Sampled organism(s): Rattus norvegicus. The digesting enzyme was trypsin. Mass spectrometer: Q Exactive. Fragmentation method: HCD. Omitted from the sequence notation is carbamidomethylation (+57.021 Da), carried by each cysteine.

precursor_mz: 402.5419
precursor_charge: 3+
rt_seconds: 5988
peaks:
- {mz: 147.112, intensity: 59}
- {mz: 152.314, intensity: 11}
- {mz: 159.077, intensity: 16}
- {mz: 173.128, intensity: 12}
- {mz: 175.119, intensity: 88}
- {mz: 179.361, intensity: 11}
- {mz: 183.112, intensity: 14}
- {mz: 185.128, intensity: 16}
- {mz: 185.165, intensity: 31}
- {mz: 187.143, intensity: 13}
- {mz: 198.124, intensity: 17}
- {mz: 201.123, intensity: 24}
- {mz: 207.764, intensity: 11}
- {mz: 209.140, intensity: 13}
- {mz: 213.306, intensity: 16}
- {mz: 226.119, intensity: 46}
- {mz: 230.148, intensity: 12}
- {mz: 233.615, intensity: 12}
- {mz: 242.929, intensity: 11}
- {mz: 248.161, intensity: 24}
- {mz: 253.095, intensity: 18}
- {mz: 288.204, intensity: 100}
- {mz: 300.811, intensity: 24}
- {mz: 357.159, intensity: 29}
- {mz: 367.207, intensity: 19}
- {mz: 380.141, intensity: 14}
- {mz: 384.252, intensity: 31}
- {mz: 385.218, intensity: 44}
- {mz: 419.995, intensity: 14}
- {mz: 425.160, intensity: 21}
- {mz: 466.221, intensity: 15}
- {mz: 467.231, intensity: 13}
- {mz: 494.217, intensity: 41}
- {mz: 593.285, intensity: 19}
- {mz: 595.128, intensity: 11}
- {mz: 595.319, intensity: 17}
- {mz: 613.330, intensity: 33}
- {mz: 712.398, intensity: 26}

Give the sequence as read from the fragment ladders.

The precursor, m/z 402.5419 with charge state 3+, has neutral mass 1204.604 Da.

y ladder, read from the C-terminal end, beginning with water plus a proton (19.018):
y1 147.112: +128.094 = K
y2 248.161: +101.049 = T
y3 385.218: +137.057 = H
y5 613.330: +228.112 = a gap that may be D + L/I, or E + V, or M + P (this step gives no order)
y6 712.398: +99.068 = V
Difference between MH+ and the last y ion: 493.21 = a stretch that the mass alone does not identify

The b ladder begins at 1.007 (a proton) and is read from the N-terminus:
b2 226.119: +225.112 = a gap that may be P + Q (this step gives no order)
b3 357.159: +131.040 = M
b4 494.217: +137.058 = H
b5 593.285: +99.068 = V

Combined: [gap 225.112]MHV[gap 228.112]HTK. These steps give only the mass of each gap.

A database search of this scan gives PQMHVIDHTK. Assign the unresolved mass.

- PQ: calculated 225.111, observed 225.112
- ID: calculated 228.111, observed 228.112
Peptide mass: 1204.602 Da (calculated).

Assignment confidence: firm
Assigned peaks: 147.112 -> y_1; 248.161 -> y_2; 385.218 -> y_3; 613.330 -> y_5; 712.398 -> y_6; 226.119 -> b_2; 357.159 -> b_3; 494.217 -> b_4; 593.285 -> b_5; 230.148 -> y_2-H2O; 367.207 -> y_3-H2O; 595.319 -> y_5-H2O; 198.124 -> a_2; 466.221 -> a_4; 253.095 -> internal DH